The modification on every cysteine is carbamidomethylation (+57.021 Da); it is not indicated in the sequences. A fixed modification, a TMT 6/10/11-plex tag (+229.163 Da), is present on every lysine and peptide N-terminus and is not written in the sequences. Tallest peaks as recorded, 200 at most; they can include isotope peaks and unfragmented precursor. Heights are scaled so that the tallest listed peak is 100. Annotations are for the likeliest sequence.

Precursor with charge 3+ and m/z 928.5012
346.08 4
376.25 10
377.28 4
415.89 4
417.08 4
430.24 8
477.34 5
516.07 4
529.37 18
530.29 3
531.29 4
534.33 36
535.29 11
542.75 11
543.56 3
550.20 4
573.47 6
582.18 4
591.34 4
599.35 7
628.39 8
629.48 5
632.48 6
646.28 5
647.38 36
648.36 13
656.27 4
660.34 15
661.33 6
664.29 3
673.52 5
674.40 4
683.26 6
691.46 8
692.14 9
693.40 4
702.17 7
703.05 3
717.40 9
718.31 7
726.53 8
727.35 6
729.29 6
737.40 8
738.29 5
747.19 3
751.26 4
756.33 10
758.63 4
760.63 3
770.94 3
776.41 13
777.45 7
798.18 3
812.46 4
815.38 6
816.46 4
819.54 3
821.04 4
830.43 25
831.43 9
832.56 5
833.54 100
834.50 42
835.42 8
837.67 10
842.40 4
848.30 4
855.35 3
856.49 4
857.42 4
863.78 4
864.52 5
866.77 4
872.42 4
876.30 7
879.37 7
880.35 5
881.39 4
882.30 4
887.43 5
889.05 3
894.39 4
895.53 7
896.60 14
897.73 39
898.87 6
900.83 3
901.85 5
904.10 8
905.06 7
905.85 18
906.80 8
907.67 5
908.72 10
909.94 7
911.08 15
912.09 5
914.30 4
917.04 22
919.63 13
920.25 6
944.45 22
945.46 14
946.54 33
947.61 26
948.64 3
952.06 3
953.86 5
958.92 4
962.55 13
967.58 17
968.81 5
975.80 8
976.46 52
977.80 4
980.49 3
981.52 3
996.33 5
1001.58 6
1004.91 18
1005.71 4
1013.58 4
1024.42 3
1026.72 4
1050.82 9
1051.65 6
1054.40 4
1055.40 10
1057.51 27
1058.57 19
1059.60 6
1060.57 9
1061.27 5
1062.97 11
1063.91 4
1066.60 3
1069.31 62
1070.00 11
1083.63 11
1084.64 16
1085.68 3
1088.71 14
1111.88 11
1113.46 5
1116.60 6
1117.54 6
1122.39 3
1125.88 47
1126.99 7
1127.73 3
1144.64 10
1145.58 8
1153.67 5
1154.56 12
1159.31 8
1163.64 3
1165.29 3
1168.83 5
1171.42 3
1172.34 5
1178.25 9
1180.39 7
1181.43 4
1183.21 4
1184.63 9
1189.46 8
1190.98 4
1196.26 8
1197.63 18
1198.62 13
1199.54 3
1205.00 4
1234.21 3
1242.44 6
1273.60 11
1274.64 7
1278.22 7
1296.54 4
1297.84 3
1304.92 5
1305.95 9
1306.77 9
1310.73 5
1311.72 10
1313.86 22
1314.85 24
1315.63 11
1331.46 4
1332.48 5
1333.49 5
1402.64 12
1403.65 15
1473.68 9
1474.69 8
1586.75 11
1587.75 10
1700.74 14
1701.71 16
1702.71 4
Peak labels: y1+ +K (376.25) | y2+ +T (477.34) | y3+ +G (534.33) | y4+ +I (647.38) | y5+ +E (776.41) | y6+ +G (833.54) | y7+ +L (946.54) | y8+ +H (1083.63) | y9+ +N (1197.63) | y10+ +L (1310.73) | b2+ +AQ[Deamidated] (430.24) | b3+ +T (531.29) | b4+ +E (660.34) | b5+ +G (717.40) | b6+ +I (830.43) | b7+ +N (944.45) | b8+ +I (1057.51) | b9+ +S (1144.64) | b10+ +E (1273.60) | b11+ +E (1402.64) | b12+ +A (1473.68) | b13+ +L (1586.75) | b14+ +N (1700.74) | b15++ +H (919.63) | b16++ +L (976.46) | b18++ +GE (1069.31) | b19++ +I (1125.88) | b20++ +G (1154.56) | y1+ isotope (377.28) | y3+ isotope (535.29) | y4+ isotope (648.36) | b4+ isotope (661.33) | y5+ isotope (777.45) | b6+ isotope (831.43) | y6+ isotope (834.50) | b7+ isotope (945.46) | b8+ isotope (1058.57) | b9+ isotope (1145.58) | y9+ isotope (1198.62) | b10+ isotope (1274.64) | b12+ isotope (1474.69) | b13+ isotope (1587.75) | b14+ isotope (1701.71)
Match: AQ[Deamidated]TEGINISEEALNHLGEIGTK - 95%
Modifications: deamidation on Q2
Molecular formula: C114[13C]8H201N29[15N]2O42
Bonds covered: 20 of 21
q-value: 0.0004
Protein's organism: Homo sapiens
Order taken from the database: A1-Q2

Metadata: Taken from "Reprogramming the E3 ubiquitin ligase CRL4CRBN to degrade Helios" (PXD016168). Species: Homo sapiens. Conditions of this sample: run type: fraction series; strain: Jurkat; material: cells; health: T-cell acute lymphoblastic leukemia cell line; time: 4 hours; tmt channels: vehicle (DMSO) x3, ALV1 1 µM, ALV2 1 µM; fraction: 6. Enzyme used for proteolysis: trypsin. Fragment spectra were generated by CID and measured on Orbitrap Fusion Lumos. Fragment tolerance: 0.5 m/z.